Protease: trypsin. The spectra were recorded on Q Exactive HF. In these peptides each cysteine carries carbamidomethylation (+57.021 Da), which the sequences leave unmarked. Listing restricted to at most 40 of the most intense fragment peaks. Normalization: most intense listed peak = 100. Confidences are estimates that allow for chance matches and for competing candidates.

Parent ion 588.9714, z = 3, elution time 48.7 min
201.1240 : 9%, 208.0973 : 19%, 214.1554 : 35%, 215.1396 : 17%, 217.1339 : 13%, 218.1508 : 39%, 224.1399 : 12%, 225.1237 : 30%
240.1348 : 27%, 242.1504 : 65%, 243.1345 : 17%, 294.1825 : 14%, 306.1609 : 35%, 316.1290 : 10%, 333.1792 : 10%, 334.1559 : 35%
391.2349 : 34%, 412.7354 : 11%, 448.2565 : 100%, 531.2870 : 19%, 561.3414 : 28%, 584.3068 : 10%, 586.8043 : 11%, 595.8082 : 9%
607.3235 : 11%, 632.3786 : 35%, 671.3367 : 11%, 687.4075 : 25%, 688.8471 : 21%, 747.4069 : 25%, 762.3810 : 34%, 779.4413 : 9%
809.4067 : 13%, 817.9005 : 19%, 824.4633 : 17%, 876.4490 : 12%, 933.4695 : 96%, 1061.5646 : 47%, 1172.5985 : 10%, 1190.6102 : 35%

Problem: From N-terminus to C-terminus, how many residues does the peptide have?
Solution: Number of residues: 15.

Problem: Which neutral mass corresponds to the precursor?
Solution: It comes to 1763.892 Da, via (m/z − 1.00728) × 3.

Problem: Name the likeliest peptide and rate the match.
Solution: {"LQFWEKGEN(deam)AIGPFK": "very high"}

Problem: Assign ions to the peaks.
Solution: 448.2565 -> y4, 933.4695 -> y9, 242.1504 -> b2, 1061.5646 -> y10, 306.1609 -> int FW-CO, 214.1554 -> a2, 1190.6102 -> y11, 632.3786 -> y6, 334.1559 -> int FW, 762.3810 -> y13++, 391.2349 -> y3, 225.1237 -> b2-NH3, 561.3414 -> y5, 747.4069 -> y7, 688.8471 -> y12++, 531.2870 -> y10++, 817.9005 -> y14-NH3++, 294.1825 -> y2, 876.4490 -> y8, 224.1399 -> b2-H2O, 586.8043 -> y11-H2O++, 1172.5985 -> y11-H2O, 316.1290 -> int WE, 595.8082 -> y11++